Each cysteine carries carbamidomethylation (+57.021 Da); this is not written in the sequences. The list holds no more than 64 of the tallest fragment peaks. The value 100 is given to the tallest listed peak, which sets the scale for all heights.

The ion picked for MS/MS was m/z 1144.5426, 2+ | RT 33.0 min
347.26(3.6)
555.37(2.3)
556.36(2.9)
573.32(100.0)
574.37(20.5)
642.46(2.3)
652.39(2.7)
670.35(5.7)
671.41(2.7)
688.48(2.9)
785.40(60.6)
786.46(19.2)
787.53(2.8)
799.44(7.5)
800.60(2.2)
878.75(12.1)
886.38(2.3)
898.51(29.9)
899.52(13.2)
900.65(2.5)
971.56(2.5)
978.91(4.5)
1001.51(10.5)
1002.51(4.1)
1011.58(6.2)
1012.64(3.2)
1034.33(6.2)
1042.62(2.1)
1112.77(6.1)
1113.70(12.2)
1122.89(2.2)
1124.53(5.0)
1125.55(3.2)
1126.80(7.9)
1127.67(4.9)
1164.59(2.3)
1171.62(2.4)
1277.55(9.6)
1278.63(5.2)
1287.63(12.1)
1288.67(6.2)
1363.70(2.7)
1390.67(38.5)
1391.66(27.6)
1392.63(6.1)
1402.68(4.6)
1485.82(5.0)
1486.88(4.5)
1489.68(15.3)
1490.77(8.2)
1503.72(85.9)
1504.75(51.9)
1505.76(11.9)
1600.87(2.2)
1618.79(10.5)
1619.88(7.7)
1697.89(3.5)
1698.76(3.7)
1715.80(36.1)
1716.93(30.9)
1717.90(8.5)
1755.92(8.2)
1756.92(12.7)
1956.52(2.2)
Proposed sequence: GFQSIHESDM[Dioxidation]LLLPDPETAR (90%)
Modified residues: dioxidation on M10
Molecular formula: C98H154N26O35S
Monoisotopic mass: 2287.0791 Da
Precursor mass error: -3.7 ppm
Matched intensity: 86%
Bonds covered: 13 of 19
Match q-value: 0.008
Protein match: Glutamine synthetase (glnA1, P9WN39)
Taxon: Mycobacterium tuberculosis
Precursor neutral mass: 2287.071 Da
Order not shown by the fragments: G1-F2, Q3-I5, P16-E17, T18-R20
Peaks accounted for:
mz,ion
347.26,y3
555.37,y5-18
556.36,y5-17
573.32,y5
574.37,y5 M+1
642.46,a6
652.39,b6-18
688.48,y6
785.40,y7
786.46,y7 M+1
799.44,b7
800.60,b7 M+1
878.75,y15(2+)
886.38,b8
898.51,y8
899.52,y8 M+1
971.56,b17(2+)
1001.51,b9
1002.51,b9 M+1
1011.58,y9
1012.64,y9 M+1
1042.62,y18(2+)
1124.53,y10
1125.55,y10 M+1
1164.59,b10
1277.55,b11
1278.63,b11 M+1
1287.63,y11
1288.67,y11 M+1
1390.67,b12
1391.66,b12 M+1
1402.68,y12
1485.82,b13-18
1486.88,b13-18 M+1
1489.68,y13
1490.77,y13 M+1
1503.72,b13
1504.75,b13 M+1
1618.79,y14
1619.88,y14 M+1
1697.89,b15-18
1715.80,b15
1716.93,b15 M+1
1755.92,y15

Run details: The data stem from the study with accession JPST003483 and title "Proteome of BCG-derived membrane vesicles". Taxon: Mycobacterium tuberculosis variant bovis BCG. The sample: strain: BCG; material: membrane vesicles; extract: SDS-PAGE in-gel tryptic digest. Digestion was done with trypsin. The peptides were measured on LTQ Orbitrap Velos Pro. Fragment m/z values are accurate only to about 0.5.